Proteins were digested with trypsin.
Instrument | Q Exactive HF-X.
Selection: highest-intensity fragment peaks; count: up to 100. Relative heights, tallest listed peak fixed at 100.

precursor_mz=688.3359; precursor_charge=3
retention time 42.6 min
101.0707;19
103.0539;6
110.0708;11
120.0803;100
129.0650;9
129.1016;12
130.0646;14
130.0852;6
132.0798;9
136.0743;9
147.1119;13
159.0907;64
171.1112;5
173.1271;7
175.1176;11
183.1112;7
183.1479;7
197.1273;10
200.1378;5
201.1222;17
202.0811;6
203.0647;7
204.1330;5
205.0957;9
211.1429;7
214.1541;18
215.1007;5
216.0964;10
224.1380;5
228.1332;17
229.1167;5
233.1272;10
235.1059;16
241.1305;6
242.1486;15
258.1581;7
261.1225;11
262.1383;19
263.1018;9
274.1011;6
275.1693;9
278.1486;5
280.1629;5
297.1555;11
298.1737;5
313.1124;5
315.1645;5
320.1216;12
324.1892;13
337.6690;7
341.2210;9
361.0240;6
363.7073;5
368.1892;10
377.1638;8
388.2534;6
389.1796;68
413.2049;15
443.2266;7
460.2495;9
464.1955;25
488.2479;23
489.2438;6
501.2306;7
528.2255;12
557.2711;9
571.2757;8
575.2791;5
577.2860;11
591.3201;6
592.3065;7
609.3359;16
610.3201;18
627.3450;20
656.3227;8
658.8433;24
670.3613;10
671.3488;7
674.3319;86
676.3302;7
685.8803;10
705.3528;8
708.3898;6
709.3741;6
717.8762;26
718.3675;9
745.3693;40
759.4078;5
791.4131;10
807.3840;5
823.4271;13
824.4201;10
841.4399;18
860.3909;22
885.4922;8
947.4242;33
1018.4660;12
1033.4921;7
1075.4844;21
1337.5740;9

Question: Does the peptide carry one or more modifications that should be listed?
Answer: Negative.

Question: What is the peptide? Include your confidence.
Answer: QIVANTVDFGASDAPLSDDK
Match probability: 0.99
Lower-ranked matches: none in contention

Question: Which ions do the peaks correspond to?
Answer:
mz,ion
101.0707,a1
120.0803,Imm-F
129.0650,int(GA)
129.1016,y1-H2O
130.0852,y1-NH3
147.1119,y1
171.1112,int(VA)
173.1271,int(TV-CO)
183.1112,int(TV-H2O)
183.1479,int(PL-CO)
201.1222,int(TV)
203.0647,int(SD)
205.0957,int(FG)
211.1429,int(PL)
214.1541,a2
215.1007,int(VD)
216.0964,int(NT)
224.1380,b2-H2O
235.1059,int(DF-CO)
242.1486,b2
262.1383,y2
263.1018,int(DF)
274.1011,int(ASD)
280.1629,int(PLS-H2O)
297.1555,int(NTV-H2O)
298.1737,int(PLS)
315.1645,int(NTV)
320.1216,int(DFG)
324.1892,b3-NH3
337.6690,y6++
341.2210,b3
377.1638,y3
464.1955,y4
528.2255,int(PLSDD)
577.2860,y5
609.3359,b6-H2O
610.3201,b6-NH3
627.3450,b6
656.3227,y6-H2O
674.3319,y6
708.3898,b7-H2O
709.3741,b7-NH3
745.3693,y7
823.4271,b8-H2O
824.4201,b8-NH3
841.4399,b8
860.3909,y8
947.4242,y9
1018.4660,y10
1075.4844,y11
1337.5740,y13